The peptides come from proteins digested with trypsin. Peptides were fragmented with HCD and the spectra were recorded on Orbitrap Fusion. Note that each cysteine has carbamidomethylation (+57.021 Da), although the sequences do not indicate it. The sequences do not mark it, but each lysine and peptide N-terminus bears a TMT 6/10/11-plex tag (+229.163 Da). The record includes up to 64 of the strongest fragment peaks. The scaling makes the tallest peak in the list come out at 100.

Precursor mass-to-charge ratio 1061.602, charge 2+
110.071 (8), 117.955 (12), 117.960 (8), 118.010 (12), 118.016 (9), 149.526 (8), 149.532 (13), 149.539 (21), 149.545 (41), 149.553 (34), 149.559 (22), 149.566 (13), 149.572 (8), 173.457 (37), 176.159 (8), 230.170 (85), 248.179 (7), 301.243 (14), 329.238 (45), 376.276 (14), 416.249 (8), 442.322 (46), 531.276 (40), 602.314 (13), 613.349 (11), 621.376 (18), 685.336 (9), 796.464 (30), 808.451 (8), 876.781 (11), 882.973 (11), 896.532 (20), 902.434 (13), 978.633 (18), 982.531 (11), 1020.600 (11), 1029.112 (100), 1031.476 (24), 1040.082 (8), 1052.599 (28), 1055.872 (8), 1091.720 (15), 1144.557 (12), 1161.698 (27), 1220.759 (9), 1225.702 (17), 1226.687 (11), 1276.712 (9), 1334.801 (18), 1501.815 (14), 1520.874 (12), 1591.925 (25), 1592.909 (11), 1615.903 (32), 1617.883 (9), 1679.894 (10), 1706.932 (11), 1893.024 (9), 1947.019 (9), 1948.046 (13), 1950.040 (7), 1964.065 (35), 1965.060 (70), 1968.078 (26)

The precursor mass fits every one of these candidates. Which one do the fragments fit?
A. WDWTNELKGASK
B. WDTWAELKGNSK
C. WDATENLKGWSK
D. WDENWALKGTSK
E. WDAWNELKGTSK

E; WDAWNELKGTSK. For the b and y ions, the match counts are 6 for A, 6 for B, 8 for C, 12 for D and 17 for E.

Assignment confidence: very high
Identified fragments: 230.170 = whole tag, 376.276 = y1, 416.249 = b1, 531.276 = b2, 602.314 = b3, 621.376 = y4, 796.464 = y10²⁺, 902.434 = b5, 978.633 = y5, 1031.476 = b6, 1052.599 = precursor-H2O²⁺, 1091.720 = y6, 1144.557 = b7, 1220.759 = y7, 1334.801 = y8, 1501.815 = b8, 1520.874 = y9, 1591.925 = y10, 1706.932 = y11